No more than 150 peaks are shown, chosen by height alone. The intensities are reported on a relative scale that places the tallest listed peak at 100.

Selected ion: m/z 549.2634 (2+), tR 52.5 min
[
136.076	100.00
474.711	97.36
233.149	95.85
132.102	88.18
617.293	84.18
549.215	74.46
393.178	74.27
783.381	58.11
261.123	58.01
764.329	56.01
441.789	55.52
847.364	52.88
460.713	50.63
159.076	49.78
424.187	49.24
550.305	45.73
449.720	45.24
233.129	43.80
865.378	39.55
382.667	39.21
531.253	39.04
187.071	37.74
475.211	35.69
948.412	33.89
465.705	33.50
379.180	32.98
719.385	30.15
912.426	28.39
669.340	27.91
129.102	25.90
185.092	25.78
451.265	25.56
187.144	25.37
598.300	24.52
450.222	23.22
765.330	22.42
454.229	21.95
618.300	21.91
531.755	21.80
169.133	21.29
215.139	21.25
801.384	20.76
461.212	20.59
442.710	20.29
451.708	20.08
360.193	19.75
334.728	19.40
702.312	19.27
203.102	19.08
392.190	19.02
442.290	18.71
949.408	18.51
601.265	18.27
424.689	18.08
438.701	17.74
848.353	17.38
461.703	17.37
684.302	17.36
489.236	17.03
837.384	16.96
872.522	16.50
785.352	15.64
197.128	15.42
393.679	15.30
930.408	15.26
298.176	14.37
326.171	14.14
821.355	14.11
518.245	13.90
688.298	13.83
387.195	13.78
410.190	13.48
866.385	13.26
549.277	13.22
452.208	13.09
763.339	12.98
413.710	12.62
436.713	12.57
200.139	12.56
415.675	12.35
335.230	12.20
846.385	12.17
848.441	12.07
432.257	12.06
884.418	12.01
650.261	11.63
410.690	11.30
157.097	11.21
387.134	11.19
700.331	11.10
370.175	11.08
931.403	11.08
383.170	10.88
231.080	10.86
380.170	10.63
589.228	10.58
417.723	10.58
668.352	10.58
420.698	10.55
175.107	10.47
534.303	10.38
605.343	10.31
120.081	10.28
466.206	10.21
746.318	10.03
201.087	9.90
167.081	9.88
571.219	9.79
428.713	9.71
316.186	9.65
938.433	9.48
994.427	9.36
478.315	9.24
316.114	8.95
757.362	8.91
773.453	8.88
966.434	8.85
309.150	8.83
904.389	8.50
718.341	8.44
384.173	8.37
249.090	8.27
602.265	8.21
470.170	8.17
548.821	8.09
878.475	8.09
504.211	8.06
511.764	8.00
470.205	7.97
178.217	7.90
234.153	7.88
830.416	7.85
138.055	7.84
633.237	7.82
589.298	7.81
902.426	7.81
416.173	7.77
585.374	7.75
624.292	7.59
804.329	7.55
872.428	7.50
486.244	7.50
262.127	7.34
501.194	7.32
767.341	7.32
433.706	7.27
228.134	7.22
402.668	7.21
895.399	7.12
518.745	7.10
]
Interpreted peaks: y1 +I at 132.10, y2 +T at 233.15, b2 +YP at 261.12, b3 +V at 360.19, b4 +E at 489.24, b5 +Q at 617.29, b6 +M[Oxidation] at 764.33, b7 +T at 865.38, b8 +T at 966.43, y2-H2O at 215.14, y3-H2O at 316.19, b6-CH4SO at 700.33, b6-H2O at 746.32, b7-CH4SO at 801.38, b7-H2O at 847.36, b7-NH3 at 848.35, b8-CH4SO at 902.43, b8-H2O at 948.41, a2 at 233.13, a5 at 589.30, a7 at 837.38, a8 at 938.43, int PVE at 326.17, int PVEQ at 454.23, int VEQM[Oxidation] at 504.21, int PVEQM[Oxidation] at 601.27, int PVEQM[Oxidation]T at 702.31, Y immonium at 136.08, y2 M+1 at 234.15, b2 M+1 at 262.13, int PVEQM[Oxidation] M+1 at 602.27, b5 M+1 at 618.30, b6 M+1 at 765.33, b7 M+1 at 866.39, b8-H2O M+1 at 949.41
Rank 1: YPVEQM[Oxidation]TTI (more likely than not); or PYVEQM[Oxidation]TTI (less likely)
The order of two neighbouring residues is in doubt.
Likely interfering peptide: DAENAM[Oxidation]RYI/2 at m/z 549.75, with b2 at 187.07, b3 at 316.11, y3 at 451.27, b5 at 501.19, y4 at 598.30, y5 at 669.34, y6 at 783.38, b7 at 804.33, y7 at 912.43

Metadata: This sample is of Homo sapiens origin. Conditions of this sample: extract: HLA-I bound peptides (immunoprecipitation). Note that the peptides were measured with no protease digestion. Acquired on Orbitrap Fusion Lumos with HCD.